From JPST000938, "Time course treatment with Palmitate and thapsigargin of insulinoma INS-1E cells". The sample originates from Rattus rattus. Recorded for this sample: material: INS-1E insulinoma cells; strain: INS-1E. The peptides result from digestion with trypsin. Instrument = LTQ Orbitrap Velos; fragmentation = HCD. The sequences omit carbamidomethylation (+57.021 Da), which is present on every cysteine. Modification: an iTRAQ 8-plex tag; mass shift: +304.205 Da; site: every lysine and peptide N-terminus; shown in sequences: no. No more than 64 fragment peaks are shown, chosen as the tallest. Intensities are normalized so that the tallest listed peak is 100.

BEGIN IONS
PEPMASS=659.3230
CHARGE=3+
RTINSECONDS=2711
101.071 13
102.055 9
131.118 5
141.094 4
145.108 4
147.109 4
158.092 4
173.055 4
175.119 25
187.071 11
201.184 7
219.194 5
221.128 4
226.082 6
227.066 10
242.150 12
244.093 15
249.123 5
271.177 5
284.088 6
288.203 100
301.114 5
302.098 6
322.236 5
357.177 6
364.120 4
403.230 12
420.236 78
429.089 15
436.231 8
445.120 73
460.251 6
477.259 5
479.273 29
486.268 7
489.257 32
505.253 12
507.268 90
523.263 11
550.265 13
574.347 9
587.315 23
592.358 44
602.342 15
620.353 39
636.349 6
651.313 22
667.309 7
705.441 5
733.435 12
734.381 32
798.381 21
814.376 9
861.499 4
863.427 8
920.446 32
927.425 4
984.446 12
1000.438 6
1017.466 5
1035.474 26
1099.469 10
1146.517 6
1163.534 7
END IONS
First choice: DSLLQDGEFTM(diox)DLR, very likely
PTMs: dioxidation on M11 | Error: -2.0 ppm | Matched intensity: 59% | Backbone bonds with an ion: 11 of 13 | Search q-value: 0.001 | Residues whose order the peaks leave open: G7-E8, T10-M11
Annotated peaks: 101.071 Q immonium, 102.055 E immonium, 158.092 y1-17, 173.055 int DG, 175.119 y1, 187.071 int GE, 221.128 int FT-28, 242.150 int LQ, 244.093 int QD, 249.123 int FT, 271.177 y2-17, 284.088 int DGE-18, 288.203 y2, 301.114 int QDG, 302.098 int DGE, 357.177 int LQD, 403.230 y3, 420.236 b1, 479.273 a2, 489.257 b2-18, 507.268 b2, 592.358 a3, 602.342 b3-18, 620.353 b3, 667.309 y5, 705.441 a4, 733.435 b4, 814.376 y6, 861.499 b5, 1000.438 y8